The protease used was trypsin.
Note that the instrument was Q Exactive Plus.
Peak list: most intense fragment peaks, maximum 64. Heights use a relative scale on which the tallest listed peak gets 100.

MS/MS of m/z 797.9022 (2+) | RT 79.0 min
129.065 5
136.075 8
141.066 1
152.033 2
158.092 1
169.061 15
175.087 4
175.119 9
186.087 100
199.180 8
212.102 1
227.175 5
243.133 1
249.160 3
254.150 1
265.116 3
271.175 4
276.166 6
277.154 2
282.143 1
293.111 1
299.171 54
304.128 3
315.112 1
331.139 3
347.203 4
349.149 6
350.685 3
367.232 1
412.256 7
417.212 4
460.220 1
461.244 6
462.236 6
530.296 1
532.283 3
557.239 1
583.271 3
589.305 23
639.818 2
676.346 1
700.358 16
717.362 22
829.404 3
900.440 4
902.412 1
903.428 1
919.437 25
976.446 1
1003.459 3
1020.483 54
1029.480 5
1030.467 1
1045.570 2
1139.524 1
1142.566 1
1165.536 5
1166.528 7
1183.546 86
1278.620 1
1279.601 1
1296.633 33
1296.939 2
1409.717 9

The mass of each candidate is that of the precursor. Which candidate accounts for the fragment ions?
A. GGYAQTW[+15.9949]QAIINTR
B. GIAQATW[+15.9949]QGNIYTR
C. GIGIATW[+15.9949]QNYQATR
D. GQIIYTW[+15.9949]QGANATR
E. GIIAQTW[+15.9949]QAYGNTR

(D)
b and y ions matched to peaks: 3 for A, 2 for B, 5 for C, 16 for D and 2 for E.

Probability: 90%
What each peak is:
int GA 129.07
Imm-Y 136.08
a2 158.09
b2-NH3 169.06
y1 175.12
b2 186.09
int II-CO 199.18
int II 227.18
int IY-CO 249.16
int YT 265.12
a3 271.18
y2 276.17
int IY 277.15
b3-NH3 282.14
b3 299.17
int TW[+15.9949] 304.13
int W[+15.9949]Q 331.14
y3 347.20
b4 412.26
y8++ 460.22
y4 461.24
y5 532.28
y10-H2O++ 583.27
y6 589.31
y11-H2O++ 639.82
y7 717.36
y8-NH3 902.41
y8 919.44
y9-NH3 1003.46
y9 1020.48
y10-H2O 1165.54
y10-NH3 1166.53
y10 1183.55
y11-H2O 1278.62
y11-NH3 1279.60
y11 1296.63
y12 1409.72